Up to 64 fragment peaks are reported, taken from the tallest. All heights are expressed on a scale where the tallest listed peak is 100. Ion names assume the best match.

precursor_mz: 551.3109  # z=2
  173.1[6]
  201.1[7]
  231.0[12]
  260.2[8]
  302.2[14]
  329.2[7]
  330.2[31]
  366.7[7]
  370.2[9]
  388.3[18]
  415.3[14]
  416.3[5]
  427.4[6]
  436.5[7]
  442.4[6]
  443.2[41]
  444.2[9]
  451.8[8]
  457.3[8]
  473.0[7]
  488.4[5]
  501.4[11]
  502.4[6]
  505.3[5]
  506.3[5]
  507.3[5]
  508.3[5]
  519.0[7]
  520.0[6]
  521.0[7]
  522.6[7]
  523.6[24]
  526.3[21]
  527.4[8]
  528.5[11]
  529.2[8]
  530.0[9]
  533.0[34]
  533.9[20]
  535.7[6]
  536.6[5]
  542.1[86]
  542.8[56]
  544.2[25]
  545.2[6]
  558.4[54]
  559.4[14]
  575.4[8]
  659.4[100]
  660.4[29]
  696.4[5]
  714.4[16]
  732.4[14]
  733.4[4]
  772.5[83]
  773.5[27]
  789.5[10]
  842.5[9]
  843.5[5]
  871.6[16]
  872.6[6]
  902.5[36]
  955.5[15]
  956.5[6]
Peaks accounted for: {"260.2": "y2", "388.3": "y3", "501.4": "y4", "558.4": "y5", "659.4": "y6", "772.5": "y7", "871.6": "y8", "436.5": "y8(2+)", "231.0": "b2", "330.2": "b3", "443.2": "b4", "544.2": "b5", "714.4": "b7", "842.5": "b8", "955.5": "b9", "370.2": "y3-H2O", "526.3": "b5-H2O", "696.4": "b7-H2O", "302.2": "a3", "415.3": "a4", "542.1": "precursor-H2O(2+)", "444.2": "b4 M+1", "545.2": "b5 M+1", "559.4": "y5 M+1", "660.4": "y6 M+1", "773.5": "y7 M+1", "843.5": "b8 M+1", "872.6": "y8 M+1", "956.5": "b9 M+1"}
Leading candidate: N[Deamidated]DVLTGLQLK
Estimated probability: 98%
Mods: deamidation on N1
Molecular formula: C48H84N12O17
Calculated monoisotopic mass: 1100.6077 Da
Error: -0.4 ppm
Bonds covered: 8 of 9
Residues the ladder does not order: N1-D2

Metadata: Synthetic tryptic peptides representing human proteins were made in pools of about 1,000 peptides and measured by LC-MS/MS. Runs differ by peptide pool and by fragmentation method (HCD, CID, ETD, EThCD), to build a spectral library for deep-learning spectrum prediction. Experimental condition: run type: standard; material: synthetic tryptic peptide pool. Mass spectrometer: Orbitrap Fusion ETD. Fragmentation method: CID. Fragment masses are of low resolution, good to about 0.5 m/z. Source: synthetic peptides.